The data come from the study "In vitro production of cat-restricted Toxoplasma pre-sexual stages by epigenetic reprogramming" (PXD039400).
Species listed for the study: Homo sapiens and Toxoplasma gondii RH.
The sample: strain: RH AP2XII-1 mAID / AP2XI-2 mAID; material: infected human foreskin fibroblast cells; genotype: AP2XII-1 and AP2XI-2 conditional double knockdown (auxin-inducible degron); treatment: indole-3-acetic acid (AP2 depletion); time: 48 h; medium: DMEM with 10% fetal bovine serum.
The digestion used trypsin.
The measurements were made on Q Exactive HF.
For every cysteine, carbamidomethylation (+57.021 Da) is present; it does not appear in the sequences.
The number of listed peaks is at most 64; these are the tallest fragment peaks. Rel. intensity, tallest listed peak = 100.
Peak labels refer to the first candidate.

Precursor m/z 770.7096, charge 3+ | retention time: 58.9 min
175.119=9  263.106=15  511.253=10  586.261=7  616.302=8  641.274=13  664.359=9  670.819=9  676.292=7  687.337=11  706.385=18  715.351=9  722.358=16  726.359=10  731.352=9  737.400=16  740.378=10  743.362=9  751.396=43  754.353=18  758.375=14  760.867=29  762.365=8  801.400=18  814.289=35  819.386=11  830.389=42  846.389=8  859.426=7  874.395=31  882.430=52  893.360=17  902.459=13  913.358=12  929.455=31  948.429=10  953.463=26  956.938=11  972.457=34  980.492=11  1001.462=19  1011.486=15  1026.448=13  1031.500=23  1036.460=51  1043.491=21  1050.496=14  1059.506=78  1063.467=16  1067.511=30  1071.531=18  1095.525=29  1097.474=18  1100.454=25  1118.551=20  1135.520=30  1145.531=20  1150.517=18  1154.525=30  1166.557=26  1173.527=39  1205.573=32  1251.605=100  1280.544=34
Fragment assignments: y1 at 175.119 | y6 at 664.359 | y7 at 751.396 | y8 at 882.430 | y9 at 953.463 | y10 at 1067.511 | y11 at 1154.525 | y12 at 1251.605 | b5 at 616.302 | b6 at 687.337 | b7 at 758.375 | b8 at 859.426 | b10 at 1059.506 | y10-NH3 at 1050.496 | b7-H2O at 740.378 | b13-NH3^2 at 670.819 | a10 at 1031.500
Ranked matches:
* RKTDDAATAEPSNAMSSLTSTR	confident
Explained intensity: 34%; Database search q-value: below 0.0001; Stretches of unproven order: R1-D5, A9-E10, S17-T21